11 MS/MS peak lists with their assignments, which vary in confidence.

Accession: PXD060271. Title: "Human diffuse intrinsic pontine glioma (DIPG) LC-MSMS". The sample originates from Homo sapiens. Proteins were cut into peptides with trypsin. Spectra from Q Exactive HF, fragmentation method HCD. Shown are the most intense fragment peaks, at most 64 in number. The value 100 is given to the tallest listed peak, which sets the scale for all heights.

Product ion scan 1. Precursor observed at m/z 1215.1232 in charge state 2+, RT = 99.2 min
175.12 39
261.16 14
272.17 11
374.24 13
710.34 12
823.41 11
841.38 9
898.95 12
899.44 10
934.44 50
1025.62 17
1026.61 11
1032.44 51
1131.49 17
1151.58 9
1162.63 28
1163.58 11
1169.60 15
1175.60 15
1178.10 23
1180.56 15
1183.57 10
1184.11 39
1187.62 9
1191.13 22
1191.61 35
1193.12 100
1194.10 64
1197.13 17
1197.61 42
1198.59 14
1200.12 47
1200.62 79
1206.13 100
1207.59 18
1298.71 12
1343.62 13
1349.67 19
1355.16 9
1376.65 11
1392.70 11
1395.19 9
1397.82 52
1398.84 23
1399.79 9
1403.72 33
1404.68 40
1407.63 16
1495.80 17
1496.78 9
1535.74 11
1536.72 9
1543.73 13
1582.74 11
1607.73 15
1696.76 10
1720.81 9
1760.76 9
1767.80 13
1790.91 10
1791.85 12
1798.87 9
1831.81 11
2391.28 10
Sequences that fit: unassigned
Precursor neutral mass: 2428.232 Da

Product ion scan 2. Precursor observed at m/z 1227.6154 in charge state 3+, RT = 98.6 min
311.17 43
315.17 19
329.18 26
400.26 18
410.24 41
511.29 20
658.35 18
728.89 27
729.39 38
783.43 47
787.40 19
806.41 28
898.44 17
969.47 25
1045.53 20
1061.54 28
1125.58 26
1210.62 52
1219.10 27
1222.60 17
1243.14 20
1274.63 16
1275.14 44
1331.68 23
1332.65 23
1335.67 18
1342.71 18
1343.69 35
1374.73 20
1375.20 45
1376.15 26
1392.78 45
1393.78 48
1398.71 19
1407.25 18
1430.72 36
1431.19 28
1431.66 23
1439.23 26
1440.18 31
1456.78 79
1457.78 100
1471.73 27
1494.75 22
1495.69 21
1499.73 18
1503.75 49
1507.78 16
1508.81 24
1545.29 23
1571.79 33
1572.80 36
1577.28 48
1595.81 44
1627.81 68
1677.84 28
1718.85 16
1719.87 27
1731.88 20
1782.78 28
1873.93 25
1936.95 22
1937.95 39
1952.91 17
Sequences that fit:
1) GIGTVTFEQSIEAVQAISMFN(deam)GQLLFDRPM(ox)HVK (very likely)
Precursor mass error: -3.7 ppm; Organism: Homo sapiens; Precursor neutral mass: 3679.824 Da
Fragment matches:
783.43 y6
898.44 y7 +D
1045.53 y8 +F
1456.78 y12
728.89 y12^2+
1571.79 y13 +N(deam)
1718.85 y14 +F
1936.95 y16 +SM
1274.63 y22^2+
329.18 b4
1392.78 y12-CH4SO
1494.75 y26-NH3^2+
311.17 b4-H2O
410.24 b5-H2O
511.29 b6-H2O
658.35 b7-H2O
787.40 b8-H2O
729.39 y12^2+ 13C
1275.14 y22^2+ 13C
1393.78 y12-CH4SO 13C
1457.78 y12 13C
1572.80 y13 13C
1937.95 y16 13C

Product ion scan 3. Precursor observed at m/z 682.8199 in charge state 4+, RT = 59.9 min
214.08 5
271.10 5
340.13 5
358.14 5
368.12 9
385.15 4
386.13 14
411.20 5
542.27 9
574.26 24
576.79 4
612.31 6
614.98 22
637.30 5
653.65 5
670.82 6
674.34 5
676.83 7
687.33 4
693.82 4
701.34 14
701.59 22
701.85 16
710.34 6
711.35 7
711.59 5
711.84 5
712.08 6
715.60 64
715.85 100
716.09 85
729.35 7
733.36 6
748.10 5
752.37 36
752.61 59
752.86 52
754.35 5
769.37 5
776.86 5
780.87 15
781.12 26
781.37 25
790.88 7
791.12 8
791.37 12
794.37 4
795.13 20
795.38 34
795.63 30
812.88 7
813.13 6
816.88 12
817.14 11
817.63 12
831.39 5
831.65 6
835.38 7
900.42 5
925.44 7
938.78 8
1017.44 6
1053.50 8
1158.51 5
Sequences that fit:
1) HSSVYPTQEELE(cam)AVQNMVSHTER (long shot)
2) HSSVYPTQEELEAVQNM(cam)VSHTER (long shot)
Too few site-determining ions to place the modification firmly.
Precursor neutral mass: 2727.250 Da
Fragment matches, assuming the first:
542.27 y4
729.35 y12^2+
835.38 y21^3+
411.20 b4
574.26 b5 +Y
900.42 b8 +PTQ
1158.51 b10 +EE
711.35 y6-NH3
754.35 b7-H2O

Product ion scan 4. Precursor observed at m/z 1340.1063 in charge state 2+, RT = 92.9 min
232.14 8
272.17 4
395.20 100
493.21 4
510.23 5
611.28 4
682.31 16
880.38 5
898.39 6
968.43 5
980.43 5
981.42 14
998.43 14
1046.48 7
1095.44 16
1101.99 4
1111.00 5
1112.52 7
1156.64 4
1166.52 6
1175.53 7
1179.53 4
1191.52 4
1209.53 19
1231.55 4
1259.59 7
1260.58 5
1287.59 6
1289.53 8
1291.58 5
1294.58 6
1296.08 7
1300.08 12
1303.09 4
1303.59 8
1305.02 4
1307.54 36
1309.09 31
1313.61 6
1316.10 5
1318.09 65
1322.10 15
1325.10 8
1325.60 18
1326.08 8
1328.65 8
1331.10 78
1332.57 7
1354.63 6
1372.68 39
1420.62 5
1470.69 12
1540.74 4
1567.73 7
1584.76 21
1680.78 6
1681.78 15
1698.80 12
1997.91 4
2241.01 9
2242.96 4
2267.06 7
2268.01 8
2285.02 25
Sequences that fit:
1) LSEEEILENPDLFLTSEATDYGR plus a calcium ion in place of two protons (+37.947 Da), site not determined (very likely)
Organism: Homo sapiens; Precursor neutral mass: 2678.198 Da
Fragment matches:
232.14 y2 +GR
395.20 y3 +Y
510.23 y4 +D
611.28 y5 +T
682.31 y6 +A
898.39 y8 +SE
1112.52 y10 +LT
1259.59 y11 +F
1372.68 y12 +L
1584.76 y14 +PD
1698.80 y15 +N
1046.48 y18^2+ +ILE(ca)
1111.00 y19^2+ +E
1175.53 y20^2+ +E
981.42 b8
1095.44 b9 +N
1307.54 b11 +PD
1420.62 b12 +L
1680.78 b14 +FL
1997.91 b17 +TSE
2285.02 b20 +ATD
493.21 y4-NH3
880.38 y8-H2O
1470.69 y13-NH3
1567.73 y14-NH3
1681.78 y15-NH3
1101.99 y19-H2O^2+
1166.52 y20-H2O^2+
1231.55 y21-NH3^2+
1289.53 b11-H2O
2268.01 b20-NH3
1331.10 p-H2O^2+

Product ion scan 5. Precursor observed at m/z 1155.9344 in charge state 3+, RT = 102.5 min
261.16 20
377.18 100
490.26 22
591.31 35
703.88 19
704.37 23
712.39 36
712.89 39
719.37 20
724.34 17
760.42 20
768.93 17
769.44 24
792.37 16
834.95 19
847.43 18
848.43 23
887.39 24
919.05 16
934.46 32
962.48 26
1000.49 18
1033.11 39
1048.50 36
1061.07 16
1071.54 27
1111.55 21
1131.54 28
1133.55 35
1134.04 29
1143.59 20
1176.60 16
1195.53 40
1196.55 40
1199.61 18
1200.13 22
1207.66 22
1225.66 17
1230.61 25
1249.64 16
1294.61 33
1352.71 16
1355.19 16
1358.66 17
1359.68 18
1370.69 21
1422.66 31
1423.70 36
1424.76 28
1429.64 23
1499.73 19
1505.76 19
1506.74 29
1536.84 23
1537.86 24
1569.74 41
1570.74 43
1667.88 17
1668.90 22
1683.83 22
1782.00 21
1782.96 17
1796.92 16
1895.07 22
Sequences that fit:
1) VLHIVNFN(deam)TSVQALMLLFQVM(ox)NSQQTISDR selected as M+2 (toss-up)
2) VLHIVN(deam)FNTSVQALMLLFQVM(ox)NSQQTISDR selected as M+2 (toss-up)
3) VLHIVNFNTSVQALMLLFQVM(ox)NSQQTISDR selected as M+3 (long shot)
Either deamidation, or the instrument picked a heavier isotope.
Organism: Homo sapiens; Precursor neutral mass: 3464.781 Da (M+2 peak)
Fragment matches, assuming the first:
377.18 y3 +SDR
490.26 y4 +I
591.31 y5 +T
719.37 y6 +Q
847.43 y7 +Q
934.46 y8 +S
1048.50 y9 +N
1195.53 y10 +M(ox)
1294.61 y11 +V
1422.66 y12 +Q
1569.74 y13 +F
1225.66 b11
1424.76 b13 +QA
712.89 b13^2+
1537.86 b14 +L
769.44 b14^2+
1668.90 b15 +M
834.95 b15^2+
1782.00 b16 +L
1895.07 b17 +L
1131.54 y10-CH4SO
1230.61 y11-CH4SO
1111.55 y19-NH3^2+
1207.66 b11-H2O
703.88 b13-H2O^2+
704.37 b13-NH3^2+
760.42 b14-H2O^2+
1200.13 b21-NH3^2+
261.16 int. LF
848.43 y7 13C
1570.74 y13 13C

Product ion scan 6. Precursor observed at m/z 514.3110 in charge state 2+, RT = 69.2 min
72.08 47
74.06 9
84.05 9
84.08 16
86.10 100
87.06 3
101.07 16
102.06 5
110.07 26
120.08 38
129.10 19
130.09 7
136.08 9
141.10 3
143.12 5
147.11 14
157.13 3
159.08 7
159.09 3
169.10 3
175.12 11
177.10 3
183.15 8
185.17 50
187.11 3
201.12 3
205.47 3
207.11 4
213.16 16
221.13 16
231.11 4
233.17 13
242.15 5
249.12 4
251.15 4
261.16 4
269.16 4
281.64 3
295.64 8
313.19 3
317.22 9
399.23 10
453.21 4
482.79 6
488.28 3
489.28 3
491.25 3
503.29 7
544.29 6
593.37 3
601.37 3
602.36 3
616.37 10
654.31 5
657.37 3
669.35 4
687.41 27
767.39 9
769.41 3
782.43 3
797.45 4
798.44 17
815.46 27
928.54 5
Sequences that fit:
1) VLQALE(cam)GLK (likely)
Precursor neutral mass: 1026.607 Da
Fragment matches:
147.11 y1 +K
317.22 y3 +GL
503.29 y4 +E(cam)
616.37 y5 +L
687.41 y6 +A
815.46 y7 +Q
928.54 y8 +L
213.16 b2 +VL
129.10 y1-H2O
130.09 y1-NH3
797.45 y7-H2O
798.44 y7-NH3
399.23 y7-H2O^2+
185.17 a2
242.15 int. LQ
313.19 int. LQA
72.08 immonium V
84.05 immonium Q-NH3
84.08 immonium K-NH3
86.10 immonium L/I
101.07 immonium Q

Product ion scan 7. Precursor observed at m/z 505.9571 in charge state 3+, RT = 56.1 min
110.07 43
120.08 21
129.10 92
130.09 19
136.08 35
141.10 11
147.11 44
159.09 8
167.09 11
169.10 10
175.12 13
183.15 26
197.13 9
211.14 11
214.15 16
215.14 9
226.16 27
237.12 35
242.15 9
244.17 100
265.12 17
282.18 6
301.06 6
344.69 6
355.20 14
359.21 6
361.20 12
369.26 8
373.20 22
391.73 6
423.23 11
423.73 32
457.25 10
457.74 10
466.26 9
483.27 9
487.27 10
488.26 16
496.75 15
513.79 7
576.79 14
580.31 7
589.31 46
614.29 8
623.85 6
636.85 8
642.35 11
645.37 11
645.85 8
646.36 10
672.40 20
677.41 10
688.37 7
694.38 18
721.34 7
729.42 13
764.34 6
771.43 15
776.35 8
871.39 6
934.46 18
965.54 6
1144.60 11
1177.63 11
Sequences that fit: none found
Precursor neutral mass: 1514.849 Da

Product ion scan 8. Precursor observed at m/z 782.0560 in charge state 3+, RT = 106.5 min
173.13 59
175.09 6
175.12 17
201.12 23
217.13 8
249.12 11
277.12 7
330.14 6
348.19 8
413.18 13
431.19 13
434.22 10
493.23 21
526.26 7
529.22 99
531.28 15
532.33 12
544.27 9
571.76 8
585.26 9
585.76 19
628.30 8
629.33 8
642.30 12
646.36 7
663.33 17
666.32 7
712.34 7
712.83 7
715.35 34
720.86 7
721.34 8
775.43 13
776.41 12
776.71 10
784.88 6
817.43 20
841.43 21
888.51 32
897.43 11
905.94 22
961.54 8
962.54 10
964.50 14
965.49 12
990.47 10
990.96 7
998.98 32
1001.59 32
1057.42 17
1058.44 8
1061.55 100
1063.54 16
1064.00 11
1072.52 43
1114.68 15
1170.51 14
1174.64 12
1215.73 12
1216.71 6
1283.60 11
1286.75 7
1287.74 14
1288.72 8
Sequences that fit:
1) SIFWELQDIIPFGNNPIFR and a calcium ion in place of two protons (+37.947 Da), position not fixed by the fragments (very likely)
Organism: Homo sapiens; Precursor neutral mass: 2343.146 Da
Fragment matches:
175.12 y1 +R
532.33 y4 +PIF
646.36 y5 +N
817.43 y7 +GN
964.50 y8 +F
1061.55 y9 +P
531.28 y9^2+
1174.64 y10 +I
1287.74 y11 +I
720.86 y12^2+ +D(ca)
784.88 y13^2+ +Q
841.43 y14^2+ +L
905.94 y15^2+ +E
998.98 y16^2+ +W
666.32 y16^3+
1072.52 y17^2+ +F
715.35 y17^3+
201.12 b2 +SI
348.19 b3 +F
776.41 b6 +WEL
1057.42 b8 +QD(ca)
1170.51 b9 +I
1283.60 b10 +I
629.33 y5-NH3
712.34 y12-NH3^2+
897.43 y15-NH3^2+
990.47 y16-NH3^2+
1064.00 y17-NH3^2+
173.13 a2

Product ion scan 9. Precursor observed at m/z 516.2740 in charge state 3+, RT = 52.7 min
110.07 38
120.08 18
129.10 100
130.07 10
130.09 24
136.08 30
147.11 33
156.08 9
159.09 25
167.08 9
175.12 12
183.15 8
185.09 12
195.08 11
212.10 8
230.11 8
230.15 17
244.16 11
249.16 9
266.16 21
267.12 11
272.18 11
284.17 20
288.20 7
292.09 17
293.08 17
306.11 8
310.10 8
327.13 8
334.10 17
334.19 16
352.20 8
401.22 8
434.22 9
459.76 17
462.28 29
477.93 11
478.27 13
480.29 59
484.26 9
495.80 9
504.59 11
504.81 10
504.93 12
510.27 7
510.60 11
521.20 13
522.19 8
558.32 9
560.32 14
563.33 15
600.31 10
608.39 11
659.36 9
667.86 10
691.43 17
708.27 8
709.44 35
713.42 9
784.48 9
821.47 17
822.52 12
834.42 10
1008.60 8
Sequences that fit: none found
Precursor neutral mass: 1545.800 Da

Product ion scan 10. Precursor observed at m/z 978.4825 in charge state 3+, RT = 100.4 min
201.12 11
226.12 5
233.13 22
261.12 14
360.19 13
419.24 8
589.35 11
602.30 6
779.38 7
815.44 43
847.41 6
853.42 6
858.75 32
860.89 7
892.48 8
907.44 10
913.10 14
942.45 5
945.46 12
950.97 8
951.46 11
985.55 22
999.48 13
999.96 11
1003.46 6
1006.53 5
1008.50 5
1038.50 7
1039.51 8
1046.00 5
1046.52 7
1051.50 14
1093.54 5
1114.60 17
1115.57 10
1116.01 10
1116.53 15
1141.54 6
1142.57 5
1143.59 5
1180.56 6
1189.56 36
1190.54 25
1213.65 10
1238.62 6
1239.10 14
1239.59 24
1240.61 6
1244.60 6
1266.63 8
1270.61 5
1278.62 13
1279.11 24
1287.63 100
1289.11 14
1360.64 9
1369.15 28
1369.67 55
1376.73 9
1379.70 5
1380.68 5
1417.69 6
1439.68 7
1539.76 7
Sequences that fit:
1) VPYPVFESNPEFLYVEGLPEGIPFR with a potassium ion in place of a proton (+37.956 Da) (unlocalised) (very likely)
Organism: Homo sapiens; Precursor neutral mass: 2932.426 Da
Fragment matches:
419.24 y3 +PFR
589.35 y5 +GI
815.44 y7 +PE
985.55 y9 +GL
1114.60 y10 +E
1213.65 y11 +V
1376.73 y12 +Y
950.97 y16^2+
1051.50 y18^2+ +SN
1116.01 y19^2+ +E
1189.56 y20^2+ +F
1239.10 y21^2+ +V
1287.63 y22^2+ +P
858.75 y22^3+
1369.15 y23^2+ +Y
913.10 y23^3+
1417.69 y24^2+ +P
945.46 y24^3+
360.19 b3 +VPY
942.45 y16-NH3^2+
999.48 y17-NH3^2+
1180.56 y20-H2O^2+
1278.62 y22-H2O^2+
1279.11 y22-NH3^2+
1360.64 y23-NH3^2+
233.13 int. PY-CO
261.12 int. PY

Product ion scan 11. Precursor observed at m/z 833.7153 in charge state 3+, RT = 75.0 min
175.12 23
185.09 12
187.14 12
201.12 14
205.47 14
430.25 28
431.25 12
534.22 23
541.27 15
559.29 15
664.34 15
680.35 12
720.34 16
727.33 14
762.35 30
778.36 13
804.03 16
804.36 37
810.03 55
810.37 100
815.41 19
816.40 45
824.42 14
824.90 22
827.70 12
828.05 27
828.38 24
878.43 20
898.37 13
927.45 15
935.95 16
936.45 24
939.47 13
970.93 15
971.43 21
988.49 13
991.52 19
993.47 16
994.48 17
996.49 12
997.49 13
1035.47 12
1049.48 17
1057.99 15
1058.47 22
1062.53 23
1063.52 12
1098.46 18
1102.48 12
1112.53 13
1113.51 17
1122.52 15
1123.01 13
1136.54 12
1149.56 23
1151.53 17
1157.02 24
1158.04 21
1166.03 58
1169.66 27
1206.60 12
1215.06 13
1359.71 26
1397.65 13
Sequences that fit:
1) APSEEDSLSSVPISPYKDEPWK and a calcium ion in place of two protons (+37.947 Da), position not fixed by the fragments (toss-up)
Precursor neutral mass: 2498.124 Da
Fragment matches:
430.25 y3 +PWK
559.29 y4 +E
1062.53 y8
1149.56 y9 +S
1359.71 y11 +PI
680.35 y11^2+
993.47 y17^2+
1057.99 y18^2+ +E
1122.52 y19^2+ +E
1166.03 y20^2+ +S
970.93 b18^2+
541.27 y4-H2O
1049.48 y18-NH3^2+
1113.51 y19-H2O^2+
1157.02 y20-H2O^2+
971.43 b18^2+ 13C